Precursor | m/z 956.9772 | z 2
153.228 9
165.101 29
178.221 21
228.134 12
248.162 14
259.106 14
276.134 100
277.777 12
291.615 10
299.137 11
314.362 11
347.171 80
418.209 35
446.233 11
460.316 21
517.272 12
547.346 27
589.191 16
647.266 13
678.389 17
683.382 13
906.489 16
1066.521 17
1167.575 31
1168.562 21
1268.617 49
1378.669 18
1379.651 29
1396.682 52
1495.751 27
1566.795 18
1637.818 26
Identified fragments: y2 +TK 248.16, y4 +LV 460.32, y5 +S 547.35, y6 +M 678.39, y8 +DL 906.49, y9 +C[+57.0215] 1066.52, y10 +T 1167.58, y11 +T 1268.62, y12 +Q 1396.68, y13 +V 1495.75, y14 +A 1566.80, y15 +A 1637.82, b2 +FQ 276.13, b3 +A 347.17, b4 +A 418.21, b5 +V 517.27, y12-H2O 1378.67, y12-NH3 1379.65, b2-NH3 259.11, VQ internal 228.13
Putative peptide: FQAAVQTTC[+57.0215]DLMSLVTK
Estimated confidence: near certain
Modified residues: carbamidomethylation on C9; Calculated mass: 1911.9434 Da; Intensity explained: 78%; Bond coverage: 12 of 16; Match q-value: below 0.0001; Protein match: Phosphorylase b kinase regulatory subunit alpha, skeletal muscle isoform (PHKA1, P46020); Species: Homo sapiens; Precursor neutral mass: 1911.940 Da

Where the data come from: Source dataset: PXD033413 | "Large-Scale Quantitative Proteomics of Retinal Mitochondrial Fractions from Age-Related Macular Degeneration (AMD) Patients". The specimen is from Homo sapiens. Experimental condition: material: retinal pigment epithelium, organelle-enriched fraction; clinical group: no AMD (Minnesota Grading System stage 1). The digesting enzyme was trypsin. Recorded on Orbitrap Fusion Lumos.